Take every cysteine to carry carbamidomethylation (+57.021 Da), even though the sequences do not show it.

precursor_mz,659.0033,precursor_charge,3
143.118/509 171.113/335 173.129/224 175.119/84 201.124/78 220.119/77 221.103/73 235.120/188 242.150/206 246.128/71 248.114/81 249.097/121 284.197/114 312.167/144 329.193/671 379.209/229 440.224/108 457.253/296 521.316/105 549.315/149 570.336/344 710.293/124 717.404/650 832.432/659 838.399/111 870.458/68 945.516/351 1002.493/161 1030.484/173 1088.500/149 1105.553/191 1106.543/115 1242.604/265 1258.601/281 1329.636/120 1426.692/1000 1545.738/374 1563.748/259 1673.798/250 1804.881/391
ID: AVIQHPSHCLDFLQPGR
Posterior probability: 99%
Modified residues: only the fixed ones | Calculated monoisotopic mass: 1973.9894 Da | Share of listed intensity explained: 89% | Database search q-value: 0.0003 | Neutral mass: 1973.988 Da
Annotated peaks:
143.118: a2
171.113: b2
175.119: y1
235.120: HP internal
242.150: IQ internal
284.197: b3
312.167: y3-NH3
329.193: y3
379.209: IQH internal
440.224: y4-NH3
457.253: y4
521.316: a5
549.315: b5
570.336: y5
710.293: PSHCLD internal
717.404: y6
832.432: y7
870.458: b8
945.516: y8
1002.493: a9
1030.484: b9
1105.553: y9
1242.604: y10
1258.601: b11
1329.636: y11
1426.692: y12
1545.738: y13-H2O
1563.748: y13
1673.798: y14-H2O
1804.881: y15

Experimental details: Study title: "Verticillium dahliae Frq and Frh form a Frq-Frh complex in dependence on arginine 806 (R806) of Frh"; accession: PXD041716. Taxonomy: Verticillium dahliae JR2. Sample details: strain: JR2; material: mycelium; medium: simulated xylem medium; time: 2 days; extract: GFP pull-down eluate. The digestion used trypsin. The measurements were made on Q Exactive HF. Where isotope peaks gave a fragment's charge, it was converted to its singly charged m/z.